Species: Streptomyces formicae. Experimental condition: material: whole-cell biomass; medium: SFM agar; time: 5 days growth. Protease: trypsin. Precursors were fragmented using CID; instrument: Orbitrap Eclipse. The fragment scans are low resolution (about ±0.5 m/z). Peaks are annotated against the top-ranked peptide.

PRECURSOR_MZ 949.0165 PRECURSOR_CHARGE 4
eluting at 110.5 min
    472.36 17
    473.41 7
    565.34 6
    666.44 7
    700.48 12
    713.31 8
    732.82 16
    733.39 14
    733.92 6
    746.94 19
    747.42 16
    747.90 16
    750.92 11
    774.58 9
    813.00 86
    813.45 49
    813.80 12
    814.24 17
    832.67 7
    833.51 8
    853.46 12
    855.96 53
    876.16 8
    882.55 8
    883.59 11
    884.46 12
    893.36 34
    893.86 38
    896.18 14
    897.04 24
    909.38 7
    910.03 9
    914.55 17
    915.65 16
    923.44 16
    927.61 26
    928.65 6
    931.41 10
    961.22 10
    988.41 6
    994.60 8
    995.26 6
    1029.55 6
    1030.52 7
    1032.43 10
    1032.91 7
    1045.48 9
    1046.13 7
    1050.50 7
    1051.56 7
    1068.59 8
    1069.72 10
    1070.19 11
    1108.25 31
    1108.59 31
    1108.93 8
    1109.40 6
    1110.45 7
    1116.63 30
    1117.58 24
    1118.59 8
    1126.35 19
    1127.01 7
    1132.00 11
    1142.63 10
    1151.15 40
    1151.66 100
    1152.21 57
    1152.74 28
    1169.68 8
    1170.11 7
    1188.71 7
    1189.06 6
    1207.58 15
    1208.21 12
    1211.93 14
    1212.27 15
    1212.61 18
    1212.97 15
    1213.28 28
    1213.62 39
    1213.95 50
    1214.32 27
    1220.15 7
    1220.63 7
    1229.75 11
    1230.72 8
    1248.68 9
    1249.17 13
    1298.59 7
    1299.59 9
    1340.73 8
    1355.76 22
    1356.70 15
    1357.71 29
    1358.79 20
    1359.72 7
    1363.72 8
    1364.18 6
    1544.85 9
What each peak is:
472.36: y4
473.41: y4 isotope
565.34: b2
666.44: b3
700.48: y6
746.94: b11++
750.92: b15+++
774.58: b16+++
813.00: b17+++
813.45: y7
832.67: y20+++
882.55: b5
893.36: b19+++
909.38: y22+++
914.55: y8
1029.55: y9
1045.48: y16++
1050.50: b7-H2O
1068.59: b7
1108.25: b25+++
1116.63: y10
1117.58: y10 isotope
1151.15: y18++
1152.21: b16-H2O++
1169.68: b8
1212.61: y11-NH3
1229.75: y11
1230.72: y11 isotope
1248.68: y20++
1298.59: b9
1340.73: y12-NH3
1355.76: b10
1356.70: b10 isotope
1357.71: y12
1358.79: y12 isotope
1363.72: y22++
ID: (tmtpro)-LFTSESVTEGHPDK(tmtpro)IADQISDTILDALLR
Posterior probability: 99%
Modifications: a TMTpro tag on the N-terminus and a TMTpro tag on K14; Elemental formula: C155[13C]14H276N38[15N]4O55; Cleavages seen: 19 of 28; Precursor neutral mass: 3792.037 Da